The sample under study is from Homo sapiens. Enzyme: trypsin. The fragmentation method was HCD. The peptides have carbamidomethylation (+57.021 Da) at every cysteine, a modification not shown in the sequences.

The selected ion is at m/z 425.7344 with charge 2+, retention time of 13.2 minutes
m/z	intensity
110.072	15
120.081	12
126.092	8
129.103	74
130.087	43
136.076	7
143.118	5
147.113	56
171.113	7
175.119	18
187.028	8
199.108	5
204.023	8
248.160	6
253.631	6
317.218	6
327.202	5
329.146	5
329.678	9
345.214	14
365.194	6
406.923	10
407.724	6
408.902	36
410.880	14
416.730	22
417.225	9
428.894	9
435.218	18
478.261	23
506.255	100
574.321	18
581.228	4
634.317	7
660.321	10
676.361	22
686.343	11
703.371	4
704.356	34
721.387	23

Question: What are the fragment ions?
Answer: 147.113 (y(1)), 248.160 (y(2)), 345.214 (y(3)), 435.218 (b(3)), 506.255 (b(4)), 253.631 (b(4)++), 704.356 (b(6)), 129.103 (y(1)-H2O), 130.087 (y(1)-NH3), 327.202 (y(3)-H2O), 686.343 (b(6)-H2O), 478.261 (a(4)), 676.361 (a(6)), 416.730 (prec-H2O++), 417.225 (prec-NH3++), 171.113 (PT-CO internal), 199.108 (PT internal), 120.081 (immonium F)

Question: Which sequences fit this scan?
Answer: RMFAPTK
Assignment confidence: 95%

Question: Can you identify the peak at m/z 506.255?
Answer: m/z: 506.255 | Ion: b(4) | Description: the first 4 residues (RMFA), charge 1+

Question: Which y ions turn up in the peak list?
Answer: y1, y2 and y3.

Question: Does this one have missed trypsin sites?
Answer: The peptide has 1, after R1.

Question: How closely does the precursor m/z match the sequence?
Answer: The error is +1.4 ppm relative to the theoretical m/z of 425.7338.